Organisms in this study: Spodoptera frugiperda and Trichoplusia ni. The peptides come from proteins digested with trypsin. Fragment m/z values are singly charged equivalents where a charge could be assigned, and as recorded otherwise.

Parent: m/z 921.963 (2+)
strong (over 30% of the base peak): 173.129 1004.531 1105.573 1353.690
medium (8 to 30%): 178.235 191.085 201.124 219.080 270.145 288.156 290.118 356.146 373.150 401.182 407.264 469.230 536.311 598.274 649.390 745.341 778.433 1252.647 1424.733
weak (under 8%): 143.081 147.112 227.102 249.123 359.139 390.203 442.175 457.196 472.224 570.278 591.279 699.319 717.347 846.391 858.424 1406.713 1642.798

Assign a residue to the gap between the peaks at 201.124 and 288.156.
The gap is 87.032, which matches serine (S), residue mass 87.032.

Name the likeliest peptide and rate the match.
SISMATFTPEEIEFIK
Posterior probability: 99%

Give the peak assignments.
y1 +K = 147.112, y3 +FI = 407.264, y4 +E = 536.311, y5 +I = 649.390, y6 +E = 778.433, y8 +PE = 1004.531, y9 +T = 1105.573, y10 +F = 1252.647, y11 +T = 1353.690, y12 +A = 1424.733, y14 +SM = 1642.798, b2 +SI = 201.124, b3 +S = 288.156, b6 +MAT = 591.279, y12-H2O = 1406.713, b3-H2O = 270.145, b4-H2O = 401.182, b5-H2O = 472.224, a2 = 173.129, internal-SM-CO = 191.085, internal-SM = 219.080, internal-PE = 227.102, internal-TF = 249.123, internal-SMA = 290.118, internal-PEE = 356.146, internal-IEF = 390.203, internal-TPEE = 457.196, internal-PEEI = 469.230, internal-PEEIE = 598.274, internal-PEEIEF = 745.341